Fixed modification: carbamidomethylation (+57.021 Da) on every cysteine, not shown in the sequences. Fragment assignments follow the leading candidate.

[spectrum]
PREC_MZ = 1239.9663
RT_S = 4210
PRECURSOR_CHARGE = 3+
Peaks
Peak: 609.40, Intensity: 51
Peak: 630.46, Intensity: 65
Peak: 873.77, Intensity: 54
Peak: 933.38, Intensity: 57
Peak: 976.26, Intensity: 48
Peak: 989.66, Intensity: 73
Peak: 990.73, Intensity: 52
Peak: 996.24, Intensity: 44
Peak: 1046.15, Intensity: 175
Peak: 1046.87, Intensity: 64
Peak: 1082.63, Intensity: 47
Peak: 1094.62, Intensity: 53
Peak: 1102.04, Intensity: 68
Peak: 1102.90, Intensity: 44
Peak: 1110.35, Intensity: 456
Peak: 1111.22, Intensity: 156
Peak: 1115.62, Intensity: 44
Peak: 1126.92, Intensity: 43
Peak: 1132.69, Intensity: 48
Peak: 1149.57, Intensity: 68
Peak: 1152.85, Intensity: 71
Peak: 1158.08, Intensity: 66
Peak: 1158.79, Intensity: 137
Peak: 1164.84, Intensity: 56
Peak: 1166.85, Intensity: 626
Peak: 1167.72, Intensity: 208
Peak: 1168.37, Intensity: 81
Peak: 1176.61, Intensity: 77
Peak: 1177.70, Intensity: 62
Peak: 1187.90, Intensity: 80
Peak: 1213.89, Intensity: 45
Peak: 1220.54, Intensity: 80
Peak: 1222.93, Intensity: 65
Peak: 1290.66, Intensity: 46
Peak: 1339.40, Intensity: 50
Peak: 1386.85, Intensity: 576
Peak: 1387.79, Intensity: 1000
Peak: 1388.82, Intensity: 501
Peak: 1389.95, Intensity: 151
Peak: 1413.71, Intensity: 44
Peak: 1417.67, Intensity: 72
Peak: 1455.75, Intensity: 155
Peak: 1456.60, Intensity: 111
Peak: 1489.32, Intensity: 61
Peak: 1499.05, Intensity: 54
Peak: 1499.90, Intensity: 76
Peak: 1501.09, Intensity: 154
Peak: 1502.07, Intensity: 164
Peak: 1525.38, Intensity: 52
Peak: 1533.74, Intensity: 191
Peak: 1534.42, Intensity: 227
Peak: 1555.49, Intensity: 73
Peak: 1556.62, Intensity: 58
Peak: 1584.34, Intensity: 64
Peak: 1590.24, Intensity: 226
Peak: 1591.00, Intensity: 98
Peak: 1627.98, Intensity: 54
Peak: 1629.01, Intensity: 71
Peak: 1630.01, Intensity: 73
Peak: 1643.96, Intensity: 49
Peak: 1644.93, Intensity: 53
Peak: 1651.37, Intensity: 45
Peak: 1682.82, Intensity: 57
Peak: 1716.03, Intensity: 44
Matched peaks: y6 = 609.40; y10 = 1176.61; y12 +PL = 1386.85; y13 +I = 1499.90; y14 +Q = 1627.98; b12 = 1115.62; b18 = 1716.03; b20++ +DF = 989.66; b21++ +L = 1046.15; b22++ +Q = 1110.35; b23++ +I = 1166.85; b28++ = 1499.05; b29++ +L = 1555.49; y10 isotope = 1177.70
First choice: LGAN[+0.9840]AILGVSM[+15.9949]ACARAAADFLQIPLYQYLGGFNSK
Confidence: 0.20
Competing matches: LGANAILGVSM[+15.9949]ACAR[+0.9840]AAADFLQIPLYQYLGGFNSK, probability 0.20; LGANAILGVSM[+15.9949]ACARAAADFLQ[+0.9840]IPLYQYLGGFNSK, probability 0.05
Precursor neutral mass: 3716.877 Da

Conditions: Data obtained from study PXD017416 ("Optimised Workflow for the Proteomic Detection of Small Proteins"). organism=Bacillus subtilis subsp. subtilis str. 168. The sample was digested using trypsin. Precursors were fragmented using CID. Low-resolution MS/MS; allow 0.5 m/z on fragment masses.